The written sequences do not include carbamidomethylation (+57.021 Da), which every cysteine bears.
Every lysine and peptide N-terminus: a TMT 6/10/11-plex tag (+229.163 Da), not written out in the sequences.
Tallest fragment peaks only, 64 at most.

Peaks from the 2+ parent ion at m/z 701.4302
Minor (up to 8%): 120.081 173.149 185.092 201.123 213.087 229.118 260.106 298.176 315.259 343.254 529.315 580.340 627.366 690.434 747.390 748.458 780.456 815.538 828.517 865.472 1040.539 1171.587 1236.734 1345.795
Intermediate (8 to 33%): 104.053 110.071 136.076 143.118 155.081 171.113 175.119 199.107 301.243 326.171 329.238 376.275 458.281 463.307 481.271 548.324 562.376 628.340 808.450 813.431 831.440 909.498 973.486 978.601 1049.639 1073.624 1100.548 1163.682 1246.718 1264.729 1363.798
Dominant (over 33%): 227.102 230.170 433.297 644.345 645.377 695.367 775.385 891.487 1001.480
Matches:
#1 VPLDVCLK	55%
Annotation: 230.170: tag ion, 301.243: a1, 329.238: b1, 376.275: y1, 748.458: y4, 1073.624: y7

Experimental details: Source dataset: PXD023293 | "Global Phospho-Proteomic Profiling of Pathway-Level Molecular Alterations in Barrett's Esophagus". The sample was taken from Homo sapiens. Sample details: material: esophageal biopsy; multiplexed: Barrett's esophagus, paired adjacent normal and non-Barrett's control biopsies. The protease used was trypsin. Acquisition was done on Q Exactive HF-X. Fragment m/z values are singly charged equivalents where a charge could be assigned, and as recorded otherwise.